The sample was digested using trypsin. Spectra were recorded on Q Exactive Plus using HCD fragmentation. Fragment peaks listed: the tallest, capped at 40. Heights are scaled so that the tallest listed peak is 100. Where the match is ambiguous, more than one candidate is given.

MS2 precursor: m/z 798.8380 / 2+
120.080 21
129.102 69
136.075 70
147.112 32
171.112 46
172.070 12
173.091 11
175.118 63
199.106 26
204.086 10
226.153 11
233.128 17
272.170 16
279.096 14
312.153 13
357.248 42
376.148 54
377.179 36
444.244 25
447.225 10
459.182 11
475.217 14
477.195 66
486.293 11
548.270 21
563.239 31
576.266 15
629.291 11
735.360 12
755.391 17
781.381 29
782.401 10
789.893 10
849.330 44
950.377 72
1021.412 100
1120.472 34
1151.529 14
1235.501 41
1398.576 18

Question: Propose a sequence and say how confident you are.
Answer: TPYDVATGNDADSDR 0.90

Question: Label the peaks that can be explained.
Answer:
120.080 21 unknown
129.102 69 unknown
136.075 70 immonium Y
147.112 32 unknown
171.112 46 a2
172.070 12 GN internal
173.091 11 AT internal
175.118 63 y1
199.106 26 b2
204.086 10 unknown
226.153 11 unknown
233.128 17 unknown
272.170 16 unknown
279.096 14 YD internal
312.153 13 unknown
357.248 42 unknown
376.148 54 PYD internal
377.179 36 y3
444.244 25 unknown
447.225 10 unknown
459.182 11 b4-H2O
475.217 14 PYDV internal
477.195 66 b4
486.293 11 unknown
548.270 21 a5
563.239 31 y5
576.266 15 b5
629.291 11 b6-H2O
735.360 12 unknown
755.391 17 unknown
781.381 29 unknown
782.401 10 unknown
789.893 10 unknown
849.330 44 y8
950.377 72 y9
1021.412 100 y10
1120.472 34 y11
1151.529 14 unknown
1235.501 41 y12
1398.576 18 y13

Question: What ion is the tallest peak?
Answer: The signal at m/z 1021.412 is annotated y10: the last 10 residues (ATGNDADSDR), charge 1+.

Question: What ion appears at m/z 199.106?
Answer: The peak at m/z 199.106 belongs to b2, i.e. the first 2 residues (TP), charge 1+.

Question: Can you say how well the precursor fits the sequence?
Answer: The m/z calculates to 798.8423, so the error is -5.3 ppm.